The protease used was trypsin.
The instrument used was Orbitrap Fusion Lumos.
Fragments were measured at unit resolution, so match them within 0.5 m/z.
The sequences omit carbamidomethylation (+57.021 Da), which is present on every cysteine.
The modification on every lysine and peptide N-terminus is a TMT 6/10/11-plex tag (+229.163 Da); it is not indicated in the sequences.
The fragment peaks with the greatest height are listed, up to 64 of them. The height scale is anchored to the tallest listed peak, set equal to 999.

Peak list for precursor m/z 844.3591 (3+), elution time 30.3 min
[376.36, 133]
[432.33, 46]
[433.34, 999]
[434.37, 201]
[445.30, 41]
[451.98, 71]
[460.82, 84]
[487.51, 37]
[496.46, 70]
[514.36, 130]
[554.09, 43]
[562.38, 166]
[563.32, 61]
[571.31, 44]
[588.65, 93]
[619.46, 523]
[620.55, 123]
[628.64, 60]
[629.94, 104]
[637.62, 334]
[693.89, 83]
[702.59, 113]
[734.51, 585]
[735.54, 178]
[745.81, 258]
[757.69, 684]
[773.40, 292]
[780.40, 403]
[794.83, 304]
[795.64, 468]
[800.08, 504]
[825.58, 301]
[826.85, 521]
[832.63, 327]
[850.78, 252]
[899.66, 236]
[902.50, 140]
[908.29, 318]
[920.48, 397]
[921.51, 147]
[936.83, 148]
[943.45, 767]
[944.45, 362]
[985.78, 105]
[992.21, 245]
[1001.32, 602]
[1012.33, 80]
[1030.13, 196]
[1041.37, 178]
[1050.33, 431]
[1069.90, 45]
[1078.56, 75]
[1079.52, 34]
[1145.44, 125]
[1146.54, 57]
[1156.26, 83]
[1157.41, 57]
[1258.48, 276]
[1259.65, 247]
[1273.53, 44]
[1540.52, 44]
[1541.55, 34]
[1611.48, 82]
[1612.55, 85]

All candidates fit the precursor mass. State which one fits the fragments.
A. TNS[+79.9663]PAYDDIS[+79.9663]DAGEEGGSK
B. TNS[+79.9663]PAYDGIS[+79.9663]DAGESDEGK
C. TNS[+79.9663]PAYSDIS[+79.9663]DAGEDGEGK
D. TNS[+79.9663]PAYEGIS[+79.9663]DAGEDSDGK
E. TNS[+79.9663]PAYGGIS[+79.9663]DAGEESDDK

C fits best.

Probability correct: 0.98
Peak identities:
376.36,y_1
433.34,y_2
562.38,y_3
619.46,y_4
734.51,y_5
432.33,y_6^2
920.48,y_7
460.82,y_7^2
496.46,y_8^2
554.09,y_9^2
1273.53,y_10
637.62,y_10^2
693.89,y_11^2
794.83,y_13^2
445.30,b_2
780.40,b_5
943.45,b_6
1145.44,b_8
1258.48,b_9
629.94,b_9^2
1540.52,b_11
899.66,b_14^2
985.78,b_16^2
1050.33,b_17^2
1078.56,b_18^2
902.50,y_7-H2O
588.65,y_10-H3PO4^2
702.59,y_12-H3PO4^2
745.81,y_13-H3PO4^2
514.36,b_3-H3PO4
757.69,b_12-H3PO4^2
850.78,b_14-H3PO4^2
936.83,b_16-H3PO4^2
434.37,y_2 isotope
563.32,y_3 isotope
620.55,y_4 isotope
735.54,y_5 isotope
921.51,y_7 isotope
944.45,b_6 isotope
1146.54,b_8 isotope
1259.65,b_9 isotope
1541.55,b_11 isotope